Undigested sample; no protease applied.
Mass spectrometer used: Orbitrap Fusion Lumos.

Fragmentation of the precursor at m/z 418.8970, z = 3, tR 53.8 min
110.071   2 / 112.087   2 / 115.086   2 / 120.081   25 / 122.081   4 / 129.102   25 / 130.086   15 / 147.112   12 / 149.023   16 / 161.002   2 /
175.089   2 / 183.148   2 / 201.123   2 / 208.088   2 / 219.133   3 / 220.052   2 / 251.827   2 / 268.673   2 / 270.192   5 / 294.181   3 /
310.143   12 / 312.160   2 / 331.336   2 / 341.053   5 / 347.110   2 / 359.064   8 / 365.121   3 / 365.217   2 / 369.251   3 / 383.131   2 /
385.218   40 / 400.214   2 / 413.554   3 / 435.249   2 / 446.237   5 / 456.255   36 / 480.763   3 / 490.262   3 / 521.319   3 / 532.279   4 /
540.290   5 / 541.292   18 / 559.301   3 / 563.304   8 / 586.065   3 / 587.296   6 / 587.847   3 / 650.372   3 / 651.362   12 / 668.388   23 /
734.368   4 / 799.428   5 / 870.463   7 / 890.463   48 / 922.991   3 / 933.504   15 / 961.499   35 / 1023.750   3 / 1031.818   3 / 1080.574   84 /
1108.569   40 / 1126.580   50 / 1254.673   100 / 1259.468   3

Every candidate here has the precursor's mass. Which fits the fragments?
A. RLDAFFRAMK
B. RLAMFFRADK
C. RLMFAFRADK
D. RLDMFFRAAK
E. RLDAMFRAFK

E
Looking at matched b and y ions, we get 8 for A, 3 for B, 4 for C, 5 for D and 16 for E.

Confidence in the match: high, 99%
Labelled peaks: precursor at 1254.673 | a9 at 1080.574 | b7 at 890.463 | b3 at 385.218 | b9 at 1108.569 | b4 at 456.255 | b8 at 961.499 | imm(F) at 120.081 | y1-18 at 129.102 | y5 at 668.388 | a8 at 933.504 | y1-17 at 130.086 | y1 at 147.112 | y5-17 at 651.362 | y7 at 870.463 | b5 at 587.296 | y6 at 799.428 | b2 at 270.192 | b6 at 734.368 | a5 at 559.301 | y2 at 294.181 | y4 at 521.319 | y3 at 365.217 | y6^2 at 400.214 | imm(R-17) at 112.087